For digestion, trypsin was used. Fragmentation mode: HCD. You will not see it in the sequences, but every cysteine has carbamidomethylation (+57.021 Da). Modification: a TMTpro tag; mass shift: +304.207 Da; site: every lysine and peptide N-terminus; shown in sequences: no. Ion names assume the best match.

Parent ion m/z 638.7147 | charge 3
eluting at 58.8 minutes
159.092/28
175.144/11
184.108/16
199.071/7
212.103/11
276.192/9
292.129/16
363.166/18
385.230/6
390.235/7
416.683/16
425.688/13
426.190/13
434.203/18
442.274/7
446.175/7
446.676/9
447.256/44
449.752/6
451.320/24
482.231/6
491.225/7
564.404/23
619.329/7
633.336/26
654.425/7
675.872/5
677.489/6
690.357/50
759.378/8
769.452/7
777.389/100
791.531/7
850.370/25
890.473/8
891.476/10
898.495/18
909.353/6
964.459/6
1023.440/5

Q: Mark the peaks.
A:
451.320: y1 +K
564.404: y2 +I
677.489: y3 +L
791.531: y4 +N
442.274: b1 +H
654.425: b3 +LV
769.452: b4 +D
385.230: b4^2+
898.495: b5 +E
449.752: b5^2+
619.329: b8^2+ +PQN
675.872: b9^2+ +L

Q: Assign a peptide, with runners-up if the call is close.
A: HLVDEPQNLIK, 99%

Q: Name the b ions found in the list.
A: b1, b3, b4, b5, b8 and b9.

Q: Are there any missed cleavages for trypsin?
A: No site was missed.

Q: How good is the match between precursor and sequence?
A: Using the theoretical m/z of 638.7150, one obtains an error of -0.5 ppm.